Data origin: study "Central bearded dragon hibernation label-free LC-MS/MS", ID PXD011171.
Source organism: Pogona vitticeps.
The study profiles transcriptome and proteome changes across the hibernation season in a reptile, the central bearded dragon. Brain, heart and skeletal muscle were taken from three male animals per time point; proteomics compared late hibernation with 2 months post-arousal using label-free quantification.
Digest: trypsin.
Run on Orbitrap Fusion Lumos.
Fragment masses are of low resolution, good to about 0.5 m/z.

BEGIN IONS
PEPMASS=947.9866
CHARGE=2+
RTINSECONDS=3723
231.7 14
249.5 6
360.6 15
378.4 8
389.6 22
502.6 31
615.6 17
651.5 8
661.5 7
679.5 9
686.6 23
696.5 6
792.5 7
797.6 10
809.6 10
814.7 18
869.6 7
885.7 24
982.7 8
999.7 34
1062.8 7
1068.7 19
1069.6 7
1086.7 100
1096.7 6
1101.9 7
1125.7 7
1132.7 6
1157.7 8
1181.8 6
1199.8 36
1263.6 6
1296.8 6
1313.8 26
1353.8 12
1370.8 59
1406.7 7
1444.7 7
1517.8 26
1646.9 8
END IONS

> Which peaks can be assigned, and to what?
389.6 is y4 | 502.6 is y5 +L | 615.6 is y6 +I | 686.6 is y7 +A | 814.7 is y8 +Q | 885.7 is y9 +A | 999.7 is y10 +N | 1086.7 is y11 +S | 1199.8 is y12 +L | 1313.8 is y13 +N | 1370.8 is y14 +G | 1517.8 is y15 +F | 1646.9 is y16 +E | 249.5 is b2 +FT | 378.4 is b3 +E | 696.5 is b6 +FGN | 809.6 is b7 +L | 797.6 is y8-NH3 | 1068.7 is y11-H2O | 1296.8 is y13-NH3 | 1353.8 is y14-NH3 | 679.5 is b6-NH3 | 792.5 is b7-NH3 | 1263.6 is b12-NH3 | 1069.6 is y11-H2O isotope

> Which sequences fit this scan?
1) FTEFGNLSNAQAILGNAK (prob. 99%)